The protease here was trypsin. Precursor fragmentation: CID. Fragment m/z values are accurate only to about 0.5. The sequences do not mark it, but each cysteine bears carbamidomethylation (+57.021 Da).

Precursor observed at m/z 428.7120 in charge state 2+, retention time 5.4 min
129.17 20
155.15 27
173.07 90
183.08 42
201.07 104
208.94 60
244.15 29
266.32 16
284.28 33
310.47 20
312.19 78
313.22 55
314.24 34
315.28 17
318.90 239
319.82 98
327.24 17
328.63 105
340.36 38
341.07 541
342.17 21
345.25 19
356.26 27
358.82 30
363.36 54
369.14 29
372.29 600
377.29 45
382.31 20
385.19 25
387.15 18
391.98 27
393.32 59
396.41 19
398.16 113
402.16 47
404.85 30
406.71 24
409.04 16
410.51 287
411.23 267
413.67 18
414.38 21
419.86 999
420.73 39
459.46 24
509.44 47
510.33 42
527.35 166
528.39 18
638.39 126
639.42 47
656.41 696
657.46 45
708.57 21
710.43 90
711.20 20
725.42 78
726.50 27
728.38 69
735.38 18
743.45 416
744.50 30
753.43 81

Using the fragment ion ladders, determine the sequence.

A neutral mass of 855.409 Da follows from the precursor at m/z 428.7120 with charge 2+.

The y ions, taken from the C-terminus, build up from water plus a proton (19.018):
y2 284.28: +265.26 = a gap that fits H + K/Q (order open)
y3 398.16: +113.88 = N
y4 527.35: +129.19 = E
y5 656.41: +129.06 = E
y6 743.45: +87.04 = S
Delta (MH+ - last y): 112.97 = L/I

b series, read from the N-terminus, beginning at a proton (1.007):
b2 201.07: +200.06 = a gap that fits A + E, or L/I + S, or T + V (order open)
b(n) 710.43: +509.36 = an unread stretch
Gap between the last b ion and the whole peptide (MH+, less water): 127.98 = K/Q

Across the two ladders, b 710.43 to the complement of y 284.28: 137.29 = H

The spectrum matches LSEENHK, whose calculated mass is 855.409 Da. Note that the steps do not separate L from I or K from Q.

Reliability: 99%
Assigned peaks:
y2	284.28
y3	398.16
y4	527.35
y5	656.41
y5^2	328.63
y6	743.45
y6^2	372.29
b2	201.07
b6	710.43
y5-18	638.39
y6-18	725.42
b3-18	312.19
a2	173.07
prec-18^2	419.86
y4+i	528.39
y5+i	657.46
y6-18+i	726.50
y6+i	744.50